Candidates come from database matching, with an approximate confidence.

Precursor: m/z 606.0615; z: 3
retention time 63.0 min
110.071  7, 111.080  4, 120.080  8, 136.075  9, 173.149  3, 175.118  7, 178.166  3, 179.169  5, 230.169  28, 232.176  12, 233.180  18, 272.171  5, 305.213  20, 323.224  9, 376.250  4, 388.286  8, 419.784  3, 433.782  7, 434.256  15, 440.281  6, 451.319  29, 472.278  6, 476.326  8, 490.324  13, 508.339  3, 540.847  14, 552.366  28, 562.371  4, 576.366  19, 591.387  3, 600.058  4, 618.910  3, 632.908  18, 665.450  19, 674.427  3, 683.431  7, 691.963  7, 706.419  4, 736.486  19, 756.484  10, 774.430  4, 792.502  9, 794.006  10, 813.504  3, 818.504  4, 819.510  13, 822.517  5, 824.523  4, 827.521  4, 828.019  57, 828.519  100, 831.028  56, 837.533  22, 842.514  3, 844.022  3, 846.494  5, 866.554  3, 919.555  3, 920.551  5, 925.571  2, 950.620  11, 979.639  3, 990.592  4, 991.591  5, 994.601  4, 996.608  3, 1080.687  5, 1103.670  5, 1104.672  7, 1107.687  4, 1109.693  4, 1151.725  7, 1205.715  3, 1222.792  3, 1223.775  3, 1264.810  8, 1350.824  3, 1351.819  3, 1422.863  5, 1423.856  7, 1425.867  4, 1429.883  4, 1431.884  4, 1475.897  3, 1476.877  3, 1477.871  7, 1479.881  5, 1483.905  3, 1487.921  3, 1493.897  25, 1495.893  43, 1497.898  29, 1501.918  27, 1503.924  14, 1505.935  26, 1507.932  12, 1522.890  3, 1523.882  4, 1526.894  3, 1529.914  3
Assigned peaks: 451.319 (y1) | 552.366 (y2) | 837.533 (y5) | 305.213 (tag ion) | 736.486 (y4) | 665.450 (y3) | 576.366 (b5++) | 632.908 (b6++) | 434.256 (b1) | 540.847 (b4++) | 490.324 (b3++) | 950.620 (y6) | 1264.810 (b6) | 691.963 (y7++) | 433.782 (b2++) | 683.431 (b7++) | 1151.725 (b5) | 1080.687 (b4) | 600.058 (precursor-H2O+++) | 866.554 (b2) | 979.639 (b3) | 674.427 (b7-H2O++)
Interpretation: [+304.2071]-EK[+304.2071]LTALTK[+304.2071], probability 0.99
Elemental formula: C64[13C]21H149N13[15N]6O22
Mass error: -1.3 ppm
Matched intensity: 27%
Bond coverage: 7 of 7
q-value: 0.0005
Protein match: Apolipoprotein B-100 (APOB, P04114)
Location: 2140-2147
Species: Homo sapiens

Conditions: Sampled organism(s): Homo sapiens. Protease for the digest: trypsin. The instrument in this experiment was Orbitrap Exploris 480; ions were fragmented by HCD.